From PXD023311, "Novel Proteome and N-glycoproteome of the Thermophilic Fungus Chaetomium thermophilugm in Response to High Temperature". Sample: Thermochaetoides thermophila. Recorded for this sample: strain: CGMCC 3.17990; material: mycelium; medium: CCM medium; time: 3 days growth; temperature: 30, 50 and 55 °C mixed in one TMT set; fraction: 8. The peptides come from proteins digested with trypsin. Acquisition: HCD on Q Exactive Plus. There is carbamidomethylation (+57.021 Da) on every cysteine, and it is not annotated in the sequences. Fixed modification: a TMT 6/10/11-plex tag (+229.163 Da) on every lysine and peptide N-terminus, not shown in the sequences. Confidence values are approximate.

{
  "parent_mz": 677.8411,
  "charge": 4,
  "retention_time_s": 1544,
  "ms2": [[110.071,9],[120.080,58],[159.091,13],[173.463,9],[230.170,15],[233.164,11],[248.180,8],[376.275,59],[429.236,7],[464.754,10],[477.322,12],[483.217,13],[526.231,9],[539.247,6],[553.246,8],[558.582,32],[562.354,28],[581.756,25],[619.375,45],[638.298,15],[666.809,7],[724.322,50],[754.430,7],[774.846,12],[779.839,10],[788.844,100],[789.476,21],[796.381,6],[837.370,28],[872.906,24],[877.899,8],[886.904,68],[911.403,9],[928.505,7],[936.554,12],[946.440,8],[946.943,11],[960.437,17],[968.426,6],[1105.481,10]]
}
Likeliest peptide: GHAADDDGHGLGDEPVFLGGWK [almost certain, 99%]
Calculated mass: 2707.3396 Da | Precursor error: -1.6 ppm | Intensity explained: 84% | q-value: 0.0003 | Protein match: Peptide hydrolase (CTHT_0068250, G0SH07) | Protein's organism: Chaetomium thermophilum | Measured neutral mass: 2707.335 Da | Stretches of unproven order: G1-D6, L18-G19
What each peak is: imm(H) 110.071, imm(F) 120.080, imm(W) 159.091, tag ion 230.170, y1+ 376.275, b13+++ 483.217, b14+++ 526.231, b9++ 553.246, b15+++ 558.582, y2+ 562.354, b10++ 581.756, y3+ 619.375, b11++ 638.298, b12++ 666.809, b13++ 724.322, b14-H2O++ 779.839, b14++ 788.844, y5+ 789.476, b6+ 796.381, b15++ 837.370, b16-H2O++ 877.899, b16++ 886.904, b7+ 911.403, y6+ 936.554, b17++ 960.437, b8+ 968.426, b9+ 1105.481